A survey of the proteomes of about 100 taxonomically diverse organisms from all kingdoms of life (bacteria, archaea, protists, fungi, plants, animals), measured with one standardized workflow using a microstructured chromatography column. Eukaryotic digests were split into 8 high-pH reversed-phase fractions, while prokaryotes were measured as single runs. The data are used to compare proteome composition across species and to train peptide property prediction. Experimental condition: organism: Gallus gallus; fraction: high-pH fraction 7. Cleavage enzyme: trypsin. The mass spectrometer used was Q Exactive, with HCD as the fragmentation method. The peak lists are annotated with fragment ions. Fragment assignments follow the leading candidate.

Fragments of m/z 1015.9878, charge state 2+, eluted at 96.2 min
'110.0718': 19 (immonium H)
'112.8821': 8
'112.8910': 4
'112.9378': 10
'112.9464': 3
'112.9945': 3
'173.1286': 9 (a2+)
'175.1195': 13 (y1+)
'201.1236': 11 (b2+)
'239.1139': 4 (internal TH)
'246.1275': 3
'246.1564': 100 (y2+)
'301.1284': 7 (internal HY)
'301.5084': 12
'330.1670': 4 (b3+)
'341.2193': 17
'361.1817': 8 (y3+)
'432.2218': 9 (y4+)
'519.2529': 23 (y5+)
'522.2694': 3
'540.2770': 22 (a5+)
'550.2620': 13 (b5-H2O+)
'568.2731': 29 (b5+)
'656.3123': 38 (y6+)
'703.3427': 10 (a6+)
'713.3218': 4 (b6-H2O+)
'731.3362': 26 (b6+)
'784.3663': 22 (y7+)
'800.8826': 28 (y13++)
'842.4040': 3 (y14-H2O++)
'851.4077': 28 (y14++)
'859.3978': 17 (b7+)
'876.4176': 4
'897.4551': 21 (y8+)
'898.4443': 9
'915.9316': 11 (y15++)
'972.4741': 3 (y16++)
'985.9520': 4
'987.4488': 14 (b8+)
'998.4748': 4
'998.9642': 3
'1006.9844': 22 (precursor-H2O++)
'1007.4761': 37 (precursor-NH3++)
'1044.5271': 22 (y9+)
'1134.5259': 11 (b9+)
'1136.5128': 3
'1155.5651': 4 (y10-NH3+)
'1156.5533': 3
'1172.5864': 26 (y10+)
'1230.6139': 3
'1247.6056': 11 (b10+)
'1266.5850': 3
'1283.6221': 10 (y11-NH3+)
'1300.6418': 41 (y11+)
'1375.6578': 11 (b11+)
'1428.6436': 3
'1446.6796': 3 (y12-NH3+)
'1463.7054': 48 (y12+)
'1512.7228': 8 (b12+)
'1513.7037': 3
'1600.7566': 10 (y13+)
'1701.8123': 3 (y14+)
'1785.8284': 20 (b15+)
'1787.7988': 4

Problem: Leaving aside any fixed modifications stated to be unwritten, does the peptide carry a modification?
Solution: Nope.

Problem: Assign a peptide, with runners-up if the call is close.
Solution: SLETHYQQFLQHSADAR 99%

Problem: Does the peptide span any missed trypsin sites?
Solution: Missed cleavages: none.